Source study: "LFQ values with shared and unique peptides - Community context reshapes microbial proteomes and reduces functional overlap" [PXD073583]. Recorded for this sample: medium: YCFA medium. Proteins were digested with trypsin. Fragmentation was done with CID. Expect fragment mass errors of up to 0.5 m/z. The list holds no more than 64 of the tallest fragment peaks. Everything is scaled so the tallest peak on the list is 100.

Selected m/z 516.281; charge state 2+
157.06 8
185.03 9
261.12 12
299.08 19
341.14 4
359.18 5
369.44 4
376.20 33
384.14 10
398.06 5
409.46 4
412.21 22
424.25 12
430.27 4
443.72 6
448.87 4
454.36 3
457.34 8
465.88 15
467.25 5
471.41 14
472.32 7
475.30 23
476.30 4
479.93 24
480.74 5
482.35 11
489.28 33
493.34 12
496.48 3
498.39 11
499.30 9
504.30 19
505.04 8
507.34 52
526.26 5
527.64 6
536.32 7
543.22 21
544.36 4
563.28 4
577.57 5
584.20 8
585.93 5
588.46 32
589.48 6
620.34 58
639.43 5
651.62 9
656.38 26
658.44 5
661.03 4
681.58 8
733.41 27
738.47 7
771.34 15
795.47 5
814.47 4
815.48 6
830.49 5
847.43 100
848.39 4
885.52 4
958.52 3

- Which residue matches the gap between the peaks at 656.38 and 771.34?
  That is a gap of 114.96, so it matches aspartate (D) (residue mass 115.03).

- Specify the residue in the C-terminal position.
  Lysine (K)

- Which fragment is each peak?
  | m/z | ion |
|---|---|
| 261.12 | y2+ |
| 376.20 | y3+ |
| 489.28 | y4+ |
| 620.34 | y5+ |
| 733.41 | y6+ |
| 847.43 | y7+ |
| 424.25 | y7++ |
| 185.03 | b2+ |
| 299.08 | b3+ |
| 412.21 | b4+ |
| 543.22 | b5+ |
| 656.38 | b6+ |
| 771.34 | b7+ |
| 885.52 | b8+ |
| 359.18 | y3-NH3+ |
| 830.49 | y7-NH3+ |
| 526.26 | b5-NH3+ |
| 639.43 | b6-NH3+ |
| 157.06 | a2+ |
| 507.34 | parent-H2O++ |
| 544.36 | b5+ isotope |
| 848.39 | y7+ isotope |

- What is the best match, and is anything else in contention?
  AINLMIDNK [firm]